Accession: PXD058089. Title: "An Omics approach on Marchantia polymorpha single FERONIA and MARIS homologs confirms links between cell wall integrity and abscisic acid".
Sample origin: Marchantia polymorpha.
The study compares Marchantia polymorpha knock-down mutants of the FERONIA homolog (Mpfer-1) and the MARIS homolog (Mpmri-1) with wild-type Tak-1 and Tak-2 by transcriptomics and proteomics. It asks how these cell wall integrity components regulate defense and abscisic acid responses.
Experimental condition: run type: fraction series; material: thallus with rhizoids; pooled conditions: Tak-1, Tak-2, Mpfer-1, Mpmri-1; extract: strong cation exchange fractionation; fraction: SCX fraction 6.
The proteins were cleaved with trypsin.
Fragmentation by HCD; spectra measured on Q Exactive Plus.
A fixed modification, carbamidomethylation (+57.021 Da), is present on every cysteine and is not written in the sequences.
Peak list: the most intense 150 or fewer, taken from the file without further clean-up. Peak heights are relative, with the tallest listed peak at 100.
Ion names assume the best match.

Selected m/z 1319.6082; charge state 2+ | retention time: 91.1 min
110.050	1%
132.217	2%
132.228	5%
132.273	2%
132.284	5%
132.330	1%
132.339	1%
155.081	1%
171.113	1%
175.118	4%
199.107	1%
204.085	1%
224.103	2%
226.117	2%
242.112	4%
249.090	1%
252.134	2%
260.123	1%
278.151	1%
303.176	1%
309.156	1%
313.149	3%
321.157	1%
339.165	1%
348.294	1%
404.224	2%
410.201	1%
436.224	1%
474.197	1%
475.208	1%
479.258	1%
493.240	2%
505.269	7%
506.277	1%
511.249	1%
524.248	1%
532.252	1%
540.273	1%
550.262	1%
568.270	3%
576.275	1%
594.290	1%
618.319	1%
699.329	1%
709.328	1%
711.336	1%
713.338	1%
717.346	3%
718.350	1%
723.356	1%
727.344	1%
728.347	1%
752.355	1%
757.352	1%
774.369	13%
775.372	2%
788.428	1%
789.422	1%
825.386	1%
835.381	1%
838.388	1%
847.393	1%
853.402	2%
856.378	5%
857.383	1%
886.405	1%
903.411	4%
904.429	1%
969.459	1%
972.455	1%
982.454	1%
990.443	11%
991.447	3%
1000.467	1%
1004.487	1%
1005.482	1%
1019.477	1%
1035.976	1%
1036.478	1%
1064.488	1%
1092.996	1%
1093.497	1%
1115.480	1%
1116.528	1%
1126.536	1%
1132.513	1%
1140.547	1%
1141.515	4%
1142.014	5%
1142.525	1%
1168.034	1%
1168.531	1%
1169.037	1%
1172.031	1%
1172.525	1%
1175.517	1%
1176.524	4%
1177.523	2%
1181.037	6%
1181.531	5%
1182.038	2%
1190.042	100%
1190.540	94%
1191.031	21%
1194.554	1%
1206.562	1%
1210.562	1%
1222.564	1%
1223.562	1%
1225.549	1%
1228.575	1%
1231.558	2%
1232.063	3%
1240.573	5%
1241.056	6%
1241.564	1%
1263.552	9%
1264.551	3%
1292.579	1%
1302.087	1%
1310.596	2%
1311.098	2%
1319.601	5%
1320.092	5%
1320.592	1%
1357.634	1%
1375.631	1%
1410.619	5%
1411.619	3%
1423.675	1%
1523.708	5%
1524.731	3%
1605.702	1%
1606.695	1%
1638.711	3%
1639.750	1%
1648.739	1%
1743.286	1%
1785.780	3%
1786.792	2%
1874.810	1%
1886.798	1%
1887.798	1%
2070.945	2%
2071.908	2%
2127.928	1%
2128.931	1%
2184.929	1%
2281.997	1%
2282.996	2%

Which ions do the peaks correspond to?
155.081,internal-PG
171.113,internal-TP-CO
175.118,y1
199.107,internal-TP
242.112,b3-H2O
252.134,internal-PPG
260.123,b3
303.176,y2
309.156,internal-PPGG
339.165,b4-H2O
404.224,y3
493.240,b6-H2O
505.269,y4
511.249,b6
540.273,a7
550.262,b7-H2O
568.270,b7
699.329,y6-H2O
717.346,y6
718.350,y6 iso1
752.355,b9
757.352,y7-NH3
774.369,y7
775.372,y7 iso1
835.381,b10-H2O
853.402,b10
903.411,y8
982.454,b11-H2O
990.443,y9
991.447,y9 iso1
1000.467,b11
1035.976,y18++
1036.478,y18++ iso1
1064.488,y19++
1092.996,y20++
1093.497,y20++ iso1
1115.480,b12
1132.513,y21-H2O++
1141.515,y21++
1142.014,y21++ iso1
1142.525,y21++ iso2
1176.524,y10
1177.523,y10 iso1
1181.037,y22-H2O++
1181.531,y22-H2O++ iso1
1182.038,y22-H2O++ iso2
1190.042,y22++
1190.540,y22++ iso1
1210.562,b13-H2O
1228.575,b13
1231.558,y23-H2O++
1232.063,y23-H2O++ iso1
1240.573,y23++
1263.552,y11
1264.551,y11 iso1
1310.596,parent-H2O++
1311.098,parent-H2O++ iso1
1319.601,parent++
1320.092,parent++ iso1
1320.592,parent++ iso2
1357.634,b14-H2O
1375.631,b14
1410.619,y12
1411.619,y12 iso1
1523.708,y13
1638.711,y14
1648.739,b16
1785.780,y15
1786.792,y15 iso1
2070.945,y18
2127.928,y19
2128.931,y19 iso1
2281.997,y21
2282.996,y21 iso1

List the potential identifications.
GTTPPGGPSTFDLFSWSEGPDTTQR - 99%

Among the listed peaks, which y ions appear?
y1, y2, y3, y4, y6, y7, y8, y9, y10, y11, y12, y13, y14, y15, y18, y19, y20, y21, y22 and y23.

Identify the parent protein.
DUF4057 domain-containing protein (Mp_1g05870, A0AAF6ALY6), residues 14 to 38 (not unique: other genes encoding it, 1).

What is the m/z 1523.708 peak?
The ion y13 gives the peak at m/z 1523.708; it corresponds to the last 13 residues (LFSWSEGPDTTQR), charge 1+.